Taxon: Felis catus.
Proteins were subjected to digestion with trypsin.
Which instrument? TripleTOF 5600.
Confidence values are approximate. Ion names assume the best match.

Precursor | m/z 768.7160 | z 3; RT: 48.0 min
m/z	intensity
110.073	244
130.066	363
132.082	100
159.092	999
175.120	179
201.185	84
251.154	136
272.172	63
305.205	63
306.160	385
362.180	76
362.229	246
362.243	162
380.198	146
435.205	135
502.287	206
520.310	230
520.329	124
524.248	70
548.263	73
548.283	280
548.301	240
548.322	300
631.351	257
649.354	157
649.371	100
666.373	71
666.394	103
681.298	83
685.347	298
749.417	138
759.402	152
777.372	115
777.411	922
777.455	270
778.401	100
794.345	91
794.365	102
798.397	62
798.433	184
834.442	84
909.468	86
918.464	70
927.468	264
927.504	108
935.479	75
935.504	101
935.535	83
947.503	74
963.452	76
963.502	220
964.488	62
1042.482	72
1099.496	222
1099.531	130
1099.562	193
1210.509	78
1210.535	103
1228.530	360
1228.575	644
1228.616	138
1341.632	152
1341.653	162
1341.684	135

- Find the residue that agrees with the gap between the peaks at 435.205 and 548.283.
  The peaks are 113.078 apart, matching leucine or isoleucine (L/I) with residue mass 113.084.

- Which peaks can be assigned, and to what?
  175.120 (y1+) | 306.160 (y2+) | 435.205 (y3+) | 548.283 (y4+) | 685.347 (y5+) | 798.433 (y6+) | 927.468 (y7+) | 1042.482 (y8+) | 1099.531 (y9+) | 1228.575 (y10+) | 1341.653 (y11+) | 362.229 (b1+) | 548.322 (b2+) | 649.354 (b3+) | 777.411 (b4+) | 963.502 (b5+) | 935.479 (b13++) | 909.468 (y7-H2O+) | 1210.535 (y10-H2O+) | 963.452 (y15-NH3++) | 631.351 (b3-H2O+) | 759.402 (b4-H2O+) | 520.310 (a2+) | 935.504 (a5+) | 110.073 (immonium H) | 159.092 (immonium W)

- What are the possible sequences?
  (itraq8)-GWTQWIEGDELHLEMR (very strong, 99%)